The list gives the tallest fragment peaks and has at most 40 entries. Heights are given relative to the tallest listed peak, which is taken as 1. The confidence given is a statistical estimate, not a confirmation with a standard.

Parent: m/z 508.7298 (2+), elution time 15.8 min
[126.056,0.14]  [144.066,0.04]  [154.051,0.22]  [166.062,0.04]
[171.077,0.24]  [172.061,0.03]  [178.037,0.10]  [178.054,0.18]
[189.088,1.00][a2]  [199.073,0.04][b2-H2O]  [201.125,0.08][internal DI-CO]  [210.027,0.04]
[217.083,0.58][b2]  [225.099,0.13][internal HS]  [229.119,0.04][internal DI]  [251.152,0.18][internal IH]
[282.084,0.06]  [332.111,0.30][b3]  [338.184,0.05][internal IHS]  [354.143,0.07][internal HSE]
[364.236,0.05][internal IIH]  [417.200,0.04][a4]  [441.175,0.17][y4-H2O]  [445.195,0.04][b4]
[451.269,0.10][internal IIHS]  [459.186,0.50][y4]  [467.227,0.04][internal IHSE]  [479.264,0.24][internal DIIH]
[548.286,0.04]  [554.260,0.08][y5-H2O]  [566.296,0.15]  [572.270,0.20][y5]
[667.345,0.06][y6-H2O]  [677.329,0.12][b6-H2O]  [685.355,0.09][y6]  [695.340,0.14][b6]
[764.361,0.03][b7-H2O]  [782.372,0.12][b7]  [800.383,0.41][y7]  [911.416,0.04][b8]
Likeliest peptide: SEDIIHSES (0.99)
Elemental formula: C41H65N11O19 | Theoretical neutral mass: 1015.4458 Da | Precursor mass error: -0.8 ppm | Intensity explained: 79% | Cleavages seen: 7 of 8 | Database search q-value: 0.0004 | Protein match: Putative inosine-5'-monophosphate dehydrogenase related protein II (PAB2191, Q1Q1N9) | Residues: 157-165 | Organism: Kuenenia stuttgartiensis | Measured neutral mass: 1015.445 Da | Order taken from the database: S1-E2

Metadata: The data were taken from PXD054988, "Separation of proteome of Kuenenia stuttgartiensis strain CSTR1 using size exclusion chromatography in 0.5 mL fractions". This sample is of Candidatus Kuenenia stuttgartensis origin. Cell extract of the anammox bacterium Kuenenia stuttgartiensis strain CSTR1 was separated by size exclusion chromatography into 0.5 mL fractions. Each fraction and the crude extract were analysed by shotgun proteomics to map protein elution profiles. Sample details: run type: fraction series; strain: CSTR1; material: cell extract; extract: size exclusion fraction F18 (0.5 mL); fraction: F18. Enzyme used for proteolysis: trypsin. The instrument in this experiment was Orbitrap Fusion; ions were fragmented by HCD.